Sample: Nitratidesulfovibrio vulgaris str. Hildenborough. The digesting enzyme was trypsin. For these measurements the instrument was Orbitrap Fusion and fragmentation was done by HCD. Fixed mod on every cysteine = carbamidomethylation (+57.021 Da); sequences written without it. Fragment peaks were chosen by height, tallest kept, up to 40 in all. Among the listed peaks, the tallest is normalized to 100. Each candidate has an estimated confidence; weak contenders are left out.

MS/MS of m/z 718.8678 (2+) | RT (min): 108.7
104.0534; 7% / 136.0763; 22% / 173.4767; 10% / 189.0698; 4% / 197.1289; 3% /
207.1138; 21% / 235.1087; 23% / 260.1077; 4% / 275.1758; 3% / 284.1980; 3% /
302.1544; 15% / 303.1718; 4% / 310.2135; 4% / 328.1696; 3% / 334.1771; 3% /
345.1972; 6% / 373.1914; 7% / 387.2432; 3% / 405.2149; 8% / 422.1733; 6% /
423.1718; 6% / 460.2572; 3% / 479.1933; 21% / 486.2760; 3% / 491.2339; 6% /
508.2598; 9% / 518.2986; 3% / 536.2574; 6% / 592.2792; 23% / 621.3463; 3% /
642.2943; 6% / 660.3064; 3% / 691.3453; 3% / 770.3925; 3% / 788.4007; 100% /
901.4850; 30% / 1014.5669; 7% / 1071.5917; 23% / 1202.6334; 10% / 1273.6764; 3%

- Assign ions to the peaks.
  104.0534 = Imm-M, 136.0763 = Imm-Y, 189.0698 = int MG, 197.1289 = int PV, 207.1138 = a2, 235.1087 = b2, 260.1077 = int AMG, 284.1980 = int GLL, 302.1544 = int MGL, 310.2135 = int LPV, 373.1914 = int AMGL, 422.1733 = y3, 423.1718 = b4, 479.1933 = y4, 508.2598 = a5, 536.2574 = b5, 592.2792 = y5, 642.2943 = int PVIGCD, 691.3453 = y6, 770.3925 = y7-H2O, 788.4007 = y7, 901.4850 = y8, 1014.5669 = y9, 1071.5917 = y10, 1202.6334 = y11, 1273.6764 = y12

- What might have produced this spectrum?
  YAMGLLPVIGCDK
Est. probability: 99%